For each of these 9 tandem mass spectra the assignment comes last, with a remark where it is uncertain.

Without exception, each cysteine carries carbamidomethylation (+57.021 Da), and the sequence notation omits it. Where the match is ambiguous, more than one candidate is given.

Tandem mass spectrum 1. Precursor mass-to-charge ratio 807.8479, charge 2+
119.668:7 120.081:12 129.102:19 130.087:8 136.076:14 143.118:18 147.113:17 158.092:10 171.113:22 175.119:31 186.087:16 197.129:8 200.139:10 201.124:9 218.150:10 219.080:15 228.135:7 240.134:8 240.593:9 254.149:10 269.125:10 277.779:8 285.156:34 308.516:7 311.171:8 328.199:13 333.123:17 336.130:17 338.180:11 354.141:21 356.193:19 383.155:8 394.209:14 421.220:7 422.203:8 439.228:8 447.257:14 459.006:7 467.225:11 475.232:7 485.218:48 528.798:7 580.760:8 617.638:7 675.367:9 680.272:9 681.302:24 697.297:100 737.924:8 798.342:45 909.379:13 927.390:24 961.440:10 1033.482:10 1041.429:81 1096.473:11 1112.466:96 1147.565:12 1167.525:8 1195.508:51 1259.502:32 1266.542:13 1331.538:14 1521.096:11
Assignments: 175.119 y1 +R, 485.218 y3 +FM(+31.99), 697.297 y5 +PD, 798.342 y6 +T, 927.390 y7 +E, 1041.429 y8 +N, 1112.466 y9 +A, 1259.502 y10 +M(+15.99), 171.113 b2 +GL, 285.156 b3 +N, 356.193 b4 +A, 158.092 y1-NH3, 680.272 y5-NH3, 909.379 y7-H2O, 1195.508 y10-CH4SO, 1266.542 y11-CH4SO, 338.180 b4-H2O, 439.228 b5-CH4SO, 143.118 a2, 328.199 a4, 186.087 int. NA, 200.139 int. LN-CO, 219.080 int. AM(+15.99), 228.135 int. LN, 333.123 int. NAM(+15.99), 120.081 immonium F
Best candidate: GLNAM(+15.99)ANETPDFM(+31.99)R
Match confidence: strong

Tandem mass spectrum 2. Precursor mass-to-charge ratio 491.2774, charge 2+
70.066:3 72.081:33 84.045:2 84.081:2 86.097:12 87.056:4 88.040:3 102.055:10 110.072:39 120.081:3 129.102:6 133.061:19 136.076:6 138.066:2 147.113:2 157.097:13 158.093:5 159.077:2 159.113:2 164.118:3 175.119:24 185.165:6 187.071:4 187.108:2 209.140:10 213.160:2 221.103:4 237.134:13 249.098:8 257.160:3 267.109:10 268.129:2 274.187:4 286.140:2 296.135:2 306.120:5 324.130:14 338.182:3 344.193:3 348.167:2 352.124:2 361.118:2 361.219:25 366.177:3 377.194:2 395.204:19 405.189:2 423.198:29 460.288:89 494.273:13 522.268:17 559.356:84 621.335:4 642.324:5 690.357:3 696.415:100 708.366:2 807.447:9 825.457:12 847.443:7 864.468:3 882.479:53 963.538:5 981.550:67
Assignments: nothing assigned
Best candidate: unassigned

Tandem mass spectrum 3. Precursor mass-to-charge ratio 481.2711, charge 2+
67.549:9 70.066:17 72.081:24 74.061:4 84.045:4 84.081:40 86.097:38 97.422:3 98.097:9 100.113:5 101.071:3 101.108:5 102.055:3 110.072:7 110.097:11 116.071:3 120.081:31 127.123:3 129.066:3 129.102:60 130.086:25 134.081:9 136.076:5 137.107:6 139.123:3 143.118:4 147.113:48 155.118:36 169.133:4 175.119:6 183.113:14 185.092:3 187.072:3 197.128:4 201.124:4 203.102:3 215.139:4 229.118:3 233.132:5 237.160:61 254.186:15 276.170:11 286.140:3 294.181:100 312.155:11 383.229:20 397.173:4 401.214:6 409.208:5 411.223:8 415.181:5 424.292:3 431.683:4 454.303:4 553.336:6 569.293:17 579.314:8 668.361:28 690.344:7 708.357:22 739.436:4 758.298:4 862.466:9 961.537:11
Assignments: 147.113 y1 +K, 294.181 y2 +F, 409.208 y3 +D, 579.314 y5 +VA, 708.357 y6 +E, 254.186 b2 +(+26.02)-VK, 383.229 b3 +E, 553.336 b5 +VA, 668.361 b6 +D, 129.102 y1-H2O, 130.086 y1-NH3, 276.170 y2-H2O, 690.344 y6-H2O, 237.160 b2-NH3, 98.097 a1, 961.537 prec, 187.072 int. AD, 201.124 int. EV-CO, 229.118 int. EV, 286.140 int. VAD, 415.181 int. EVAD, 72.081 immonium V, 84.045 immonium E-H2O, 84.081 immonium K-NH3, 101.108 immonium K, 102.055 immonium E, 120.081 immonium F
Best candidate: (+26.02)-VKEVADFK
Match confidence: strong

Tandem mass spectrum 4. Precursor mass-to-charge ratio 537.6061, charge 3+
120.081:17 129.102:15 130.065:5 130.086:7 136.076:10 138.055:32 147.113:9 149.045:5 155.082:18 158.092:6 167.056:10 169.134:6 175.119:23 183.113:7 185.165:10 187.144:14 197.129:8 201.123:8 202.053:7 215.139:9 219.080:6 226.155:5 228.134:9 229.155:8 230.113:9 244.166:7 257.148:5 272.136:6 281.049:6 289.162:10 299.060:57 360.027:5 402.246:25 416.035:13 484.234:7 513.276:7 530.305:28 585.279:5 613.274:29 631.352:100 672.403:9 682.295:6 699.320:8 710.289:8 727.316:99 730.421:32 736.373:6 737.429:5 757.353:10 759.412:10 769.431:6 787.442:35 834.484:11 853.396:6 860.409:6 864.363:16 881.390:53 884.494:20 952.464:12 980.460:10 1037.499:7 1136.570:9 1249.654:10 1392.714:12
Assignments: 175.119 y1 +R, 289.162 y2 +N, 402.246 y3 +L, 530.305 y4 +Q, 631.352 y5 +T, 730.421 y6 +V, 787.442 y7 +G, 884.494 y8 +P, 484.234 b3 +(+26.02)-RDW, 613.274 b4 +E, 727.316 b5 +N, 881.390 b7 +PG, 980.460 b8 +V, 158.092 y1-NH3, 272.136 y2-NH3, 513.276 y4-NH3, 769.431 y7-H2O, 710.289 b5-NH3, 864.363 b7-NH3, 585.279 a4, 699.320 a5, 853.396 a7, 952.464 a8, 155.082 int. PG, 183.113 int. VT-H2O, 201.123 int. VT, 228.134 int. LN, 230.113 int. TQ
Best candidate: (+26.02)-RDWENPGVTQLNR
Match confidence: strong

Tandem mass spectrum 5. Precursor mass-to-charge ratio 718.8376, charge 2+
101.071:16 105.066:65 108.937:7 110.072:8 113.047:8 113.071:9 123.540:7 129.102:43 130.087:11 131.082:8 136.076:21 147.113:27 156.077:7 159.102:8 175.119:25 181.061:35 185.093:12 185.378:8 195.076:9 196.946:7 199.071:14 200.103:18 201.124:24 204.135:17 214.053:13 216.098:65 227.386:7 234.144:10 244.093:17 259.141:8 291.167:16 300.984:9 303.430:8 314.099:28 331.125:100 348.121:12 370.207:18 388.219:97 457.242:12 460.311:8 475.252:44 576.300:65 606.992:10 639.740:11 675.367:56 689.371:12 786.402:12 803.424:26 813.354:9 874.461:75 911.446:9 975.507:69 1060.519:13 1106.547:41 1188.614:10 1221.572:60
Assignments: 147.113 y1 +K, 204.135 y2 +G, 291.167 y3 +S, 388.219 y4 +P, 475.252 y5 +S, 576.300 y6 +T, 675.367 y7 +V, 803.424 y8 +Q, 874.461 y9 +A, 975.507 y10 +T, 1106.547 y11 +M, 1221.572 y12 +D, 216.098 b2 +SQ, 331.125 b3 +D, 129.102 y1-H2O, 130.087 y1-NH3, 370.207 y4-H2O, 457.242 y5-H2O, 786.402 y8-NH3, 199.071 b2-NH3, 314.099 b3-NH3, 185.093 int. SP, 200.103 int. AQ, 201.124 int. VT, 244.093 int. QD, 348.121 int. DMT, 101.071 immonium Q
Best candidate: SQDMTAQVTSPSGK
Match confidence: very strong

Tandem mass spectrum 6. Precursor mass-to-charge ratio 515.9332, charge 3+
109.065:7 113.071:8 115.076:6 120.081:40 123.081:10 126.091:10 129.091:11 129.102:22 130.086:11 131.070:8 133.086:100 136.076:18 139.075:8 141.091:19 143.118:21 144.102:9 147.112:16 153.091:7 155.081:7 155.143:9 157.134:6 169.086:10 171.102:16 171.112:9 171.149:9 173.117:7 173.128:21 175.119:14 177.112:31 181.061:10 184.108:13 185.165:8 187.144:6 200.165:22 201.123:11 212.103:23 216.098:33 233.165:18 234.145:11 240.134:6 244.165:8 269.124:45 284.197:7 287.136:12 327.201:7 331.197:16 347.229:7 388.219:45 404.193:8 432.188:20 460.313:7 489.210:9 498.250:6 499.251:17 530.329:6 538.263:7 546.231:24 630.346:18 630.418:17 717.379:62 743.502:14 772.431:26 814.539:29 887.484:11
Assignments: 147.112 y1 +K, 234.145 y2 +S, 331.197 y3 +P, 388.219 y4 +G, 630.346 y6 +IE, 717.379 y7 +S, 887.484 y9 +GL, 212.103 b2 +(+26.02)-NA, 269.124 b3 +G, 432.188 b4 +Y, 489.210 b5 +G, 546.231 b6 +G, 129.102 y1-H2O, 130.086 y1-NH3, 499.251 y5-H2O, 113.071 a1, 184.108 a2, 404.193 a4, 284.197 int. LGL, 136.076 immonium Y
Best candidate: (+26.02)-NAGYGGLGLSIEGPSK
Match confidence: strong

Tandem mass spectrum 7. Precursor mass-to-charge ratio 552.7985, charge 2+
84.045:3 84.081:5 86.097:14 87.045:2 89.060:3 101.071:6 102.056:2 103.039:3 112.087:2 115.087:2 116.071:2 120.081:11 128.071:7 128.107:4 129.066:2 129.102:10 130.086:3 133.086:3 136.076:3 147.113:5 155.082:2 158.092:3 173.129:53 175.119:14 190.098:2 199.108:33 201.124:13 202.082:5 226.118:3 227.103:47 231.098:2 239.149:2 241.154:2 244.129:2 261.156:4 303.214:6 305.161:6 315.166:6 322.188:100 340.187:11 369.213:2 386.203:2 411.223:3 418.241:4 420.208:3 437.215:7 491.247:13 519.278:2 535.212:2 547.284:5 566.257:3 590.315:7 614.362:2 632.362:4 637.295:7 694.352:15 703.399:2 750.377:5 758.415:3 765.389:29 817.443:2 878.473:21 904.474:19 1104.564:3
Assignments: 147.113 y1 +K, 261.156 y2 +N, 491.247 y4 +SE(+14.02), 590.315 y5 +V, 703.399 y6 +L, 817.443 y7 +N, 904.474 y8 +S, 201.124 b2 +TV, 129.102 y1-H2O, 130.086 y1-NH3, 244.129 y2-NH3, 386.203 y3-H2O, 173.129 a2, 315.166 int. SNL, 84.081 immonium K-NH3, 86.097 immonium L/I
Best candidate: TVSNLVSE(+14.02)NK
Match confidence: strong

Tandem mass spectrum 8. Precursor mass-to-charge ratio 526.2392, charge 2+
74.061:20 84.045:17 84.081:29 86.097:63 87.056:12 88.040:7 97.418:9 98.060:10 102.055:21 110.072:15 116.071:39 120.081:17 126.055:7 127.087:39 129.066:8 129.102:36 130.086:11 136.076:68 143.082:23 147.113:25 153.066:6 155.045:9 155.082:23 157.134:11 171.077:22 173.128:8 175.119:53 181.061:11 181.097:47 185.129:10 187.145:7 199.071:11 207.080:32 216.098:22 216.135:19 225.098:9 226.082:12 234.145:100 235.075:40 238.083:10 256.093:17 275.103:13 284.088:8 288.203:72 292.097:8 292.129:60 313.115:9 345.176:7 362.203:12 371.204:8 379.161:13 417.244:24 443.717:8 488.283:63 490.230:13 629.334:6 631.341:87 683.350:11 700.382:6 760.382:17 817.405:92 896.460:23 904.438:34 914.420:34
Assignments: 175.119 y1 +R, 288.203 y2 +I, 417.244 y3 +E, 488.283 y4 +A, 631.341 y5 +E(+14.02), 760.382 y6 +E, 817.405 y7 +G, 904.438 y8 +S, 235.075 b2 +M(+15.99)S, 292.097 b3 +G, 443.717 y8-H2O 2+, 171.077 b2-CH4SO, 207.080 a2, 84.045 immonium E-H2O, 86.097 immonium L/I, 102.055 immonium E
Best candidate: M(+15.99)SGEE(+14.02)AEIR
Match confidence: strong

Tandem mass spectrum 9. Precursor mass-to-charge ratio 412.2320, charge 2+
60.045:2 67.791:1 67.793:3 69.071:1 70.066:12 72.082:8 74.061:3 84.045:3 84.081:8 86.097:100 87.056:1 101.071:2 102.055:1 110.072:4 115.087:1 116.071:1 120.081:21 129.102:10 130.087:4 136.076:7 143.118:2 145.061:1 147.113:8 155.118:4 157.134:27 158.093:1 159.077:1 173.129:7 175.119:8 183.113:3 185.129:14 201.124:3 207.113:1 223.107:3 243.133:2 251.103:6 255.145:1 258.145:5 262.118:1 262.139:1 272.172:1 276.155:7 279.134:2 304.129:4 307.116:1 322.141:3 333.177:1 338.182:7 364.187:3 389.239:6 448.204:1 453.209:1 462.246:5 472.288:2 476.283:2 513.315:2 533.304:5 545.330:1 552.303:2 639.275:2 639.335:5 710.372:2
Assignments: nothing assigned
Best candidate: unidentified

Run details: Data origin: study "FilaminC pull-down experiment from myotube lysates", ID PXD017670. Organisms in this study: Homo sapiens and Mus musculus. C2 myotube lysate incubated with Ni-NTA beads carrying His-tagged FLNc d1-3 or d18-21; elution in Laemmli buffer, SDS-PAGE, one band per lane, in-gel tryptic digest; nano-LC (µPAC C18, 1 h gradient) on Q Exactive Plus, HCD. The digest was prepared with trypsin. The peak lists were processed by MaxQuant, which moves fragments of known charge to their 1+ m/z.